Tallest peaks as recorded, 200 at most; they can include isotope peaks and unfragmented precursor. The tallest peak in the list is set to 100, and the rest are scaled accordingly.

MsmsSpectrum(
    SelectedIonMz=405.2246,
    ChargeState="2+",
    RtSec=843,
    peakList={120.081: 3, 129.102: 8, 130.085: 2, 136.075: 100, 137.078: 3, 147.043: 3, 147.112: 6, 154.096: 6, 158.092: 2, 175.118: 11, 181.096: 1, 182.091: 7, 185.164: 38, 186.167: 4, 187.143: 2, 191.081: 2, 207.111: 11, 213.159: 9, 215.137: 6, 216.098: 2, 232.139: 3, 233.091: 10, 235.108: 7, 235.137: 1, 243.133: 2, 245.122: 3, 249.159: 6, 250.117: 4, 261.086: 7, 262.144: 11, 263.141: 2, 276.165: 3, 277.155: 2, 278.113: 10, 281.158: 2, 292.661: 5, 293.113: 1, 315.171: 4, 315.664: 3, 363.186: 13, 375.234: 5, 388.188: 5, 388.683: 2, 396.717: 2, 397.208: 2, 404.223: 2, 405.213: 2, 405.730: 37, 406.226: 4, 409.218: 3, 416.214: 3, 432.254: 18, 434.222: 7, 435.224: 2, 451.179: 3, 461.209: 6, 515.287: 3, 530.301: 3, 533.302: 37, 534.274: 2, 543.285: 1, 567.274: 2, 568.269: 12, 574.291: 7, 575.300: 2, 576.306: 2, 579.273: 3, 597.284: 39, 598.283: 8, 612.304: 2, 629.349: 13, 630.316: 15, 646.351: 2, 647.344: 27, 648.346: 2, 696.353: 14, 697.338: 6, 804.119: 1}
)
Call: IVYATDK
Certainty: 99%
Chemical formula: C37H60N8O12
Error: +1.9 ppm
Explained intensity: 44%
Cleavages seen: 5 of 6
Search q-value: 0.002
Taxon: Caenorhabditis elegans
Identified fragments: Imm-Y 136.075, y5 597.284, a2 185.164, y6 696.353, y3 363.186, YA-CO internal 207.111, b2 213.159, y1-H2O 129.102, y5 M+1 598.283, y4 434.222, YA internal 235.108, y1 147.112, a2 M+1 186.167, y5-H2O 579.273, YATD internal 451.179, y4-H2O 416.214, Imm-Y M+1 137.078, y1-NH3 130.085, VYAT internal 435.224

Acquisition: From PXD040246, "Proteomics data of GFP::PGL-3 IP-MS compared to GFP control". Species of origin: Caenorhabditis elegans. Conditions of this sample: material: embryos; treatment: heat stress (26 °C); extract: GFP-Trap immunoprecipitation. Protease: trypsin. Mass spectrometer Orbitrap Exploris 480, fragmentation HCD.